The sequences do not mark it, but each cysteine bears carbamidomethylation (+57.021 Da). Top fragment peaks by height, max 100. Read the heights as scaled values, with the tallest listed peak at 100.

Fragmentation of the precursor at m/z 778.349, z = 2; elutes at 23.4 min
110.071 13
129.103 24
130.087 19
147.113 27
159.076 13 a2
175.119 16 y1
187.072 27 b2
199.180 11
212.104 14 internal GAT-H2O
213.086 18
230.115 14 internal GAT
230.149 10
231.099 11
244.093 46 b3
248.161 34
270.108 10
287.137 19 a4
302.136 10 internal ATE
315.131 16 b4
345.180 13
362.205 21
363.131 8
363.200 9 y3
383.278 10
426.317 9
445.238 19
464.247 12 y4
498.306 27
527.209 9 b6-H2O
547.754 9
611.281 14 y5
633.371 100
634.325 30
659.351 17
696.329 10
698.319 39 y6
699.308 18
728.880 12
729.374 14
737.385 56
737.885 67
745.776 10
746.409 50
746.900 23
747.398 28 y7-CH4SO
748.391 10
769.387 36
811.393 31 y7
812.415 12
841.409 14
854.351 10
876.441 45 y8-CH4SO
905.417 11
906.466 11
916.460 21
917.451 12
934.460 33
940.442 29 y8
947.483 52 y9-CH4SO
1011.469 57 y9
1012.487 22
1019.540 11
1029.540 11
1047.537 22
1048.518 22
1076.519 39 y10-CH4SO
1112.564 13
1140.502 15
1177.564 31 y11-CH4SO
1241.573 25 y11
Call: GEGATEAEISM(ox)TSTR [0.99]
Mods: oxidation on M11
Chemical formula: C60H102N18O28S
Calculated monoisotopic mass: 1554.6832 Da
Backbone bonds with an ion: 11 of 14
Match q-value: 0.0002
Protein match: Protein AMBP (AMBP, P02760)
Organism: Homo sapiens
Neutral mass: 1554.683 Da

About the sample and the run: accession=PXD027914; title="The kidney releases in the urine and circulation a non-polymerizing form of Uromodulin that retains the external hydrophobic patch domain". Organism of origin: Homo sapiens. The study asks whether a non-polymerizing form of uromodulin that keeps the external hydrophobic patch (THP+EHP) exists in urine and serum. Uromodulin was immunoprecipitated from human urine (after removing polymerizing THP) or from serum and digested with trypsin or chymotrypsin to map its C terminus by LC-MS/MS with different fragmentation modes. Conditions of this sample: material: urine; method: Orbitrap Exploris 480, FAIMS 3 compensation voltages, 180 min gradient. Protein digestion was performed with trypsin. Acquired with HCD fragmentation.